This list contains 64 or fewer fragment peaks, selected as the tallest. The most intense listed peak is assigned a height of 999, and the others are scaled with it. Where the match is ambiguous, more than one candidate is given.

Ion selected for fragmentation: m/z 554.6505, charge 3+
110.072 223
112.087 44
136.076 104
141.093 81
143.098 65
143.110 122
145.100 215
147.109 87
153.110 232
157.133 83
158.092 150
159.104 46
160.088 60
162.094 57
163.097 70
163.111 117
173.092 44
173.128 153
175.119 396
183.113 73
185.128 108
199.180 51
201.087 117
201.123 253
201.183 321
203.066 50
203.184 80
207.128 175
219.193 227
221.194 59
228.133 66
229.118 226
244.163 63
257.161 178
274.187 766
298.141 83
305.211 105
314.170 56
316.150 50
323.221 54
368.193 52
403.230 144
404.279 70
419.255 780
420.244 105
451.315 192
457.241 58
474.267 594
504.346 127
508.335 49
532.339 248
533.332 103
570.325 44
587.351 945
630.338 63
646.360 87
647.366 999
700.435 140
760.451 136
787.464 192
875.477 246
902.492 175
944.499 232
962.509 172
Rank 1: [iTRAQ8plex]-NLDLDSIIAEVR (99%)
Modified residues: an iTRAQ 8-plex tag on the N-terminus | Monoisotopic mass: 1660.9303 Da | Precursor error: -0.4 ppm | Intensity explained: 72% | Backbone bonds with an ion: 11 of 11 | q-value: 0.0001
Annotation: 112.09 [R-NH3 immonium]; 157.13 [internal-IA-CO]; 158.09 [y1-NH3]; 173.09 [internal-AE-CO]; 173.13 [internal-SI-CO]; 175.12 [y1]; 183.11 [internal-SI-H2O]; 185.13 [internal-IA]; 201.09 [internal-AE]; 201.12 [internal-SI]; 203.07 [internal-DS]; 229.12 [internal-LD]; 257.16 [y2-NH3]; 274.19 [y2]; 298.14 [internal-LDS-H2O]; 305.21 [intact tag]; 314.17 [internal-IAE]; 316.15 [internal-LDS]; 403.23 [y3]; 419.26 [b1]; 457.24 [y4-NH3]; 474.27 [y4]; 504.35 [a2]; 532.34 [b2]; 570.33 [y5-NH3]; 587.35 [y5]; 630.34 [b3-NH3]; 647.37 [b3]; 700.44 [y6]; 760.45 [b4]; 787.46 [y7]; 875.48 [b5]; 902.49 [y8]; 944.50 [b6-H2O]; 962.51 [b6]

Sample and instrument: Sample from Homo sapiens. Sample conditions: material: uterosacral ligament connective tissue. Digestion protease: trypsin. Data acquired on Q Exactive.